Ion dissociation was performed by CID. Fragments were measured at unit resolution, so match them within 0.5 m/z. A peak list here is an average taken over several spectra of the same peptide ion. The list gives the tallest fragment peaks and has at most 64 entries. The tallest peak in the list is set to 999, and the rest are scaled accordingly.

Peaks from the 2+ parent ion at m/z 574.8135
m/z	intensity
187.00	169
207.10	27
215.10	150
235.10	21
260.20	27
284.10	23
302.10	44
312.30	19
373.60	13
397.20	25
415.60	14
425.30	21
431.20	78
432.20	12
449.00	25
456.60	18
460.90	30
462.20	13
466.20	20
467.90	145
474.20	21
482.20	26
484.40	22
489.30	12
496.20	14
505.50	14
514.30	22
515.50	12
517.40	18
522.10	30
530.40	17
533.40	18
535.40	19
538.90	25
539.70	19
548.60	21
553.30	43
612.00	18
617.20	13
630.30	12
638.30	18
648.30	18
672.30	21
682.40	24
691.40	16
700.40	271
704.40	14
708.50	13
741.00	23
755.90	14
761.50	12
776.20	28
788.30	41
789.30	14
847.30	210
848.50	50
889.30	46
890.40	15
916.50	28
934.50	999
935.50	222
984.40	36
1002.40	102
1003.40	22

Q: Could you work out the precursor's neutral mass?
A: It comes to 1147.612 Da, via (m/z − 1.00728) × 2.

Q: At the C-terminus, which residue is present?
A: It is lysine (K).

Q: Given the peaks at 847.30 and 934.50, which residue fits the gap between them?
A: Between the peaks lies a gap of 87.20, matching serine (S), for which the residue mass is 87.03.

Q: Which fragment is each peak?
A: 260.20 is y2 +IK, 474.20 is y4 +TL, 700.40 is y6 +EP, 847.30 is y7 +F, 934.50 is y8 +S, 467.90 is y8++, 215.10 is b2 +DV, 302.10 is b3 +S, 449.00 is b4 +F, 776.20 is b7 +EPT, 889.30 is b8 +L, 1002.40 is b9 +I, 553.30 is y5-H2O, 682.40 is y6-H2O, 916.50 is y8-H2O, 284.10 is b3-H2O, 431.20 is b4-H2O, 984.40 is b9-H2O, 187.00 is a2, 432.20 is b4-H2O isotope, 890.40 is b8 isotope, 935.50 is y8 isotope, 1003.40 is b9 isotope

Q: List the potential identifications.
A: DVSFEPTLIK
ID confidence: 99%